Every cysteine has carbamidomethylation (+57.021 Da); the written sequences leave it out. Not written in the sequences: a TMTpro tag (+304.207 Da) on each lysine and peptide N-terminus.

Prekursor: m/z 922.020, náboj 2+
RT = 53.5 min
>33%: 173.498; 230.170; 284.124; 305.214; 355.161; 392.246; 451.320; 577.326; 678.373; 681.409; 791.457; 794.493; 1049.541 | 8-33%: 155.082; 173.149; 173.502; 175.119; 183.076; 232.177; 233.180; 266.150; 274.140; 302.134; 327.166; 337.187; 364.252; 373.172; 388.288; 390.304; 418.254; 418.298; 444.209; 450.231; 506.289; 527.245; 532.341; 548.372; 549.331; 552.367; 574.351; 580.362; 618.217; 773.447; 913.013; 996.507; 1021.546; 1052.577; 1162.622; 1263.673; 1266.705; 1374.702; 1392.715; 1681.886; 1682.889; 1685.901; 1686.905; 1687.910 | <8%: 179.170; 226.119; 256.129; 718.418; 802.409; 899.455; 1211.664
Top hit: SGGATIEELTEK, confident, 99%
Mods: only the fixed ones
Molecular formula: C67[13C]14H137N15[15N]4O28
Matched intensity: 45%
Bond coverage: 9 of 11
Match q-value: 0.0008
Protein match: Protein SON (Son, F1MAQ7)
Residues: 2117-2128
Species: Rattus norvegicus
Precursor neutral mass: 1842.025 Da
Order taken from the database: none
Peak annotations:
451.320: y1
580.362: y2
681.409: y3
794.493: y4
1052.577: y6
1266.705: y8
392.246: b1
506.289: b3
577.326: b4
678.373: b5
791.457: b6
1049.541: b8
1162.622: b9
1263.673: b10
1392.715: b11
773.447: b6-H2O
1374.702: b11-H2O
364.252: a1
549.331: a4
1021.546: a8
913.013: parent-H2O^2+
305.214: tag ion

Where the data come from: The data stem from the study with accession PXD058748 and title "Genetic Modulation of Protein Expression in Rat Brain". Sample origin: Rattus norvegicus. Experimental condition: material: whole brain. Proteolysis: trypsin. Measured on Orbitrap Fusion (HCD).